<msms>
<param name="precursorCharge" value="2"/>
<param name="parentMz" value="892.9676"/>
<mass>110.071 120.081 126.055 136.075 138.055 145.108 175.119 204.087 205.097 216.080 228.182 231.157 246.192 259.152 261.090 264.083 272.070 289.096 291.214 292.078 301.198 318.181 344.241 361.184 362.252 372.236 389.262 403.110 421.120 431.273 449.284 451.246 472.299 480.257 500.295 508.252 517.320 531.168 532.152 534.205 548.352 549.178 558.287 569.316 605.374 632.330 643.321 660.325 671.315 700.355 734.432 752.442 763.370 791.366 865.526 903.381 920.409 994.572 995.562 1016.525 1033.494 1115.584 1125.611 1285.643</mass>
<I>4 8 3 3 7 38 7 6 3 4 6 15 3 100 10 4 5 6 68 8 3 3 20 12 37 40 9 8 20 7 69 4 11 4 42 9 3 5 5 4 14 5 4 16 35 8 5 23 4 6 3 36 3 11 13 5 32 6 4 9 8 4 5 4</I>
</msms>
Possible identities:
- (itraq4)-NIQC(cam)MEIFGVSAK(itraq4): 0.99
Precursor mass error: +0.1 ppm
Share of listed intensity explained: 83%
Bond coverage: 12 of 12
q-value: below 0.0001
Identified fragments: 120.08 -> F immonium, 145.11 -> tag ion, 205.10 -> int. FG, 231.16 -> a1, 259.15 -> b1, 261.09 -> int. ME, 264.08 -> int. C(cam)M-CO, 289.10 -> int. QC(cam), 291.21 -> y1, 292.08 -> int. C(cam)M, 318.18 -> int. IFG, 344.24 -> a2, 362.25 -> y2, 372.24 -> b2, 403.11 -> int. C(cam)ME-H2O, 421.12 -> int. C(cam)ME, 431.27 -> y3-H2O, 449.28 -> y3, 472.30 -> a3, 500.30 -> b3, 534.21 -> int. C(cam)MEI, 548.35 -> y4, 549.18 -> int. QC(cam)ME, 605.37 -> y5, 632.33 -> a4, 643.32 -> y10^2, 660.33 -> b4, 734.43 -> y6-H2O, 752.44 -> y6, 763.37 -> a5, 791.37 -> b5, 865.53 -> y7, 903.38 -> b6-NH3, 920.41 -> b6, 994.57 -> y8, 1033.49 -> b7, 1125.61 -> y9, 1285.64 -> y10

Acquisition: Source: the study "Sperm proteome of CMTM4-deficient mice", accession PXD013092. Sample source (organism): Mus musculus. Sample conditions: material: sperm; itraq mix: Cmtm4 knockout and wild type. Proteins were digested with trypsin. Instrument for these spectra: Q Exactive.